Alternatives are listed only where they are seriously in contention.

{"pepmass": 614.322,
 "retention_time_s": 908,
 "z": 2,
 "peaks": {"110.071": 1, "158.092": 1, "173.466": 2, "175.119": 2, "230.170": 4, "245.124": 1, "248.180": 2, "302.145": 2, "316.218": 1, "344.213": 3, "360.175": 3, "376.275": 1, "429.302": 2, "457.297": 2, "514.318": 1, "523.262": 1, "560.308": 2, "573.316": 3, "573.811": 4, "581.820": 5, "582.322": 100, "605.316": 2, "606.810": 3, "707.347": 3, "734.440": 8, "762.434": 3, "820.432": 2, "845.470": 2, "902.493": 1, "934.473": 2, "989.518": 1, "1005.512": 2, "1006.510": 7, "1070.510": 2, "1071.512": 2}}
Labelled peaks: y1-NH3 (158.092), y1 (175.119), whole tag (230.170), y2-NH3 (245.124), y3-NH3 (302.145), a1 (316.218), b1 (344.213), a2 (429.302), b2 (457.297), b3 (514.318), precursor-CH4SO 2+ (582.322), precursor-H2O 2+ (605.316), y7-CH4SO (707.347), a5 (734.440), b5 (762.434), y8-CH4SO (820.432), b6-CH4SO (845.470), b7-CH4SO (902.493), b8-CH4SO (989.518)
Putative IDs:
1. [TMT6plex]-NLGTFM[Oxidation]GSR [90%]
Modifications: a TMT 6/10/11-plex tag on the N-terminus and oxidation on M6
Formula: C49[13C]4H87N14[15N]O16S
Explained intensity: 77%
Bond coverage: 5 of 8
Order not shown by the fragments: T4-F5, M6-S8

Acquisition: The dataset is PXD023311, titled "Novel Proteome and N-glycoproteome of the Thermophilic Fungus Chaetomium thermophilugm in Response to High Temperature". Source species: Thermochaetoides thermophila. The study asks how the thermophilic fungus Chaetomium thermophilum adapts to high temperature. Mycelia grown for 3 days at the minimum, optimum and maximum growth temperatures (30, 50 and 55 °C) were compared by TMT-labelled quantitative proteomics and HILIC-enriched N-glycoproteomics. The sample: strain: CGMCC 3.17990; material: mycelium; medium: CCM medium; time: 3 days growth; temperature: 30, 50 and 55 °C mixed in one TMT set; fraction: 15. For digestion, trypsin was used. Mass spectrometer: Q Exactive Plus. Fragmentation method: HCD.